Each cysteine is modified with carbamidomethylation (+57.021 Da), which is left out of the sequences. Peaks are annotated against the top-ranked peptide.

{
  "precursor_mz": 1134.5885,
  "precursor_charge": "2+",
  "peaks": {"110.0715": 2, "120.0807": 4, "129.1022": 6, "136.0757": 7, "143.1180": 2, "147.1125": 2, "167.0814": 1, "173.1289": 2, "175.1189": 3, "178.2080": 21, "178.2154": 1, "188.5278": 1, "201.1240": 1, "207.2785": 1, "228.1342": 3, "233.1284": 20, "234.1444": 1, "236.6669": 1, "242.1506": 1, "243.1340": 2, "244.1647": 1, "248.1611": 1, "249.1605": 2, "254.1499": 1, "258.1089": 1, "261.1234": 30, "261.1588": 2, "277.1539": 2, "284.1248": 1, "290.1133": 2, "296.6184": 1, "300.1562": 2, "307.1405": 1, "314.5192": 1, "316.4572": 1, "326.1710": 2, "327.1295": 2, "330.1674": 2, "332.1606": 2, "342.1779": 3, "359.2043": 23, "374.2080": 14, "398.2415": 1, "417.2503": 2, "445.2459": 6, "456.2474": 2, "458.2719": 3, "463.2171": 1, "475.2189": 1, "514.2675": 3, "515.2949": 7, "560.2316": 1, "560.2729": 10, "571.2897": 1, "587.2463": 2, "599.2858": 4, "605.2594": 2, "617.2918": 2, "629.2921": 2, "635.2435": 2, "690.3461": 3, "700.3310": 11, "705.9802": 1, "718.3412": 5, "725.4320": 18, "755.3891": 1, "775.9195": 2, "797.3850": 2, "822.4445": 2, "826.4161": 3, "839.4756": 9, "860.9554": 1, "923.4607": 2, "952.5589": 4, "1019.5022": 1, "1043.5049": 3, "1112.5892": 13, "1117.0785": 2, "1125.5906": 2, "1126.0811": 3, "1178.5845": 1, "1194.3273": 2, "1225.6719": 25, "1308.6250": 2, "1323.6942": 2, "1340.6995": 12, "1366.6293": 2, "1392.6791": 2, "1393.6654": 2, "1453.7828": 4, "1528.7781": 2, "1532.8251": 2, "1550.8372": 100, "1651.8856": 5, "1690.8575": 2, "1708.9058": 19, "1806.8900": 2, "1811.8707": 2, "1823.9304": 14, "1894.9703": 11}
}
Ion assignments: y1 175.1189, y3 359.2043, y4 458.2719, y5 515.2949, y7 725.4320, y8 839.4756, y9 952.5589, y10 1112.5892, y11 1225.6719, y12 1340.6995, y13 1453.7828, y14 1550.8372, y14++ 775.9195, y15 1651.8856, y16 1708.9058, y17 1823.9304, y18 1894.9703, b2 261.1234, b3 374.2080, b4 445.2459, b5 560.2729, b6 617.2918, b7 718.3412, b10 1043.5049, y3-NH3 342.1779, y8-NH3 822.4445, y14-H2O 1532.8251, b6-H2O 599.2858, b7-H2O 700.3310, b8-H2O 797.3850, a2 233.1284, a4 417.2503, a7 690.3461, parent-H2O++ 1125.5906, parent-NH3++ 1126.0811, LN internal 228.1342, YL-CO internal 249.1605, GVP internal 254.1499, YL internal 277.1539, LAD internal 300.1562, PLD internal 326.1710, YLAD internal 463.2171, Imm-Y 136.0757
Call: PYLADGTPLDICLNPLGVPSR
ID confidence: 99%
Other candidates: n/a
PTMs: only the fixed ones; Calculated mass: 2267.1620 Da; Matched intensity: 77%; Cleavages seen: 17 of 20; Observed mass: 2267.162 Da

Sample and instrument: The sample was obtained from Borreliella burgdorferi. Experimental condition: run type: fraction series; strain: B31-5A4; extract: total proteome, high pH reversed-phase fractionation; fraction: fraction 7.